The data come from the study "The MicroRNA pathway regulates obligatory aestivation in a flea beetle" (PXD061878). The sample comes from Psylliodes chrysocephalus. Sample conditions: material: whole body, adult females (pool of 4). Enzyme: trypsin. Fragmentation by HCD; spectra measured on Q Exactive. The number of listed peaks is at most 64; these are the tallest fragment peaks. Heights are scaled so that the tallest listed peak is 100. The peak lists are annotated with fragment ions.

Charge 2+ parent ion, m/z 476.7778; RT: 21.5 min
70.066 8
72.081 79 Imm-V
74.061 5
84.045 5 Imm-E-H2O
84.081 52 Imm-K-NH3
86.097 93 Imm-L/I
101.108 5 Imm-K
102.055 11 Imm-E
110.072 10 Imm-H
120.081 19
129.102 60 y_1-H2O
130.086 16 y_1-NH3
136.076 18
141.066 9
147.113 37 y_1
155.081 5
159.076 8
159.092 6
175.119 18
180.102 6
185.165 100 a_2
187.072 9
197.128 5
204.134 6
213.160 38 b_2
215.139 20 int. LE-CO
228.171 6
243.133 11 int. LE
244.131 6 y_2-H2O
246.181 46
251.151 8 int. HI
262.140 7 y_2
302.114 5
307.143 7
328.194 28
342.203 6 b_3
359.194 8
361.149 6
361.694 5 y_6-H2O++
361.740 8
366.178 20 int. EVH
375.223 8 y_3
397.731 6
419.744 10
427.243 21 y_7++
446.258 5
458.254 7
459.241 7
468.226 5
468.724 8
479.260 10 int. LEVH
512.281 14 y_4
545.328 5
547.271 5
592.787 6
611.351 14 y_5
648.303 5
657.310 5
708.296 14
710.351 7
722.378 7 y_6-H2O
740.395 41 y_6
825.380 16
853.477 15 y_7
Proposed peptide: VLEVHIDK
Certainty: near certain
Also possible: none close
Modifications: none
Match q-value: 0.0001
Order taken from the database: none